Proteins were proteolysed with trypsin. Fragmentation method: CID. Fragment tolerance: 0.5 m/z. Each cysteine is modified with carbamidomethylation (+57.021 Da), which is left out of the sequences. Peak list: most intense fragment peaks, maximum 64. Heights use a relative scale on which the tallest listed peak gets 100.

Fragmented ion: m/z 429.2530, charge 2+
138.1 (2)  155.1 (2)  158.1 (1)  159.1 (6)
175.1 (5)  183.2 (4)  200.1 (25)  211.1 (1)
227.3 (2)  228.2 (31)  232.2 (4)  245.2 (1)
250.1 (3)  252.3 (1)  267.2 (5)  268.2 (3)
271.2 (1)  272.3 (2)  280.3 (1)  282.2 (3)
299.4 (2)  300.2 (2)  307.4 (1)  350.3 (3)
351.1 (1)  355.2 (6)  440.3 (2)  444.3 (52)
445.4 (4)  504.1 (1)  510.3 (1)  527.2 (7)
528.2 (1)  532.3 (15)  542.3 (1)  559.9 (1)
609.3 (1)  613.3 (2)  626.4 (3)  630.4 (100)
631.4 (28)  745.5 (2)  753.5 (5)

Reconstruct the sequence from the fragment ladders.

The precursor is at m/z 429.2530, its charge is 2+, and its neutral mass is 856.491 Da.

y series, C-terminal residue first, counted from water plus a proton (19.018):
y1 175.1: +156.1 = R
y2 232.2: +57.1 = G
y4 444.3: +212.1 = possibly D + P, or L/I + V (order not shown)
y5 630.4: +186.1 = W
From the last y ion to the intact peptide (MH+): 227.1 = possibly A + R, or K/Q + V, or L/I + N (order not shown)

Here is the b series, read from the N-terminus and starting from a proton (1.007):
b2 228.2: +227.2 = possibly A + R, or K/Q + V, or L/I + N (order not shown)
b4 527.2: +299.0 = possibly L/I + W (order not shown)
b5 626.4: +99.2 = V
Step from the final b ion to the whole peptide (MH+ - H2O): 213.1 = possibly G + R, or N + V (order not shown)

The complement of y 444.3 lies 113.0 from b 527.2: L/I

Partial sequence: [227.2]WLVGR. I and L are not distinguished.

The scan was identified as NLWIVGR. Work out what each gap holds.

NL accounts for the 227.2 gap (calc. 227.127).
Total: 856.492 Da calculated, 856.491 Da from the precursor.

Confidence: near certain
Assigned peaks:
159.1 imm W
175.1 y1
200.1 a2
228.2 b2
232.2 y2
444.3 y4
445.4 y4+i
527.2 b4
528.2 b4+i
626.4 b5
630.4 y5
631.4 y5+i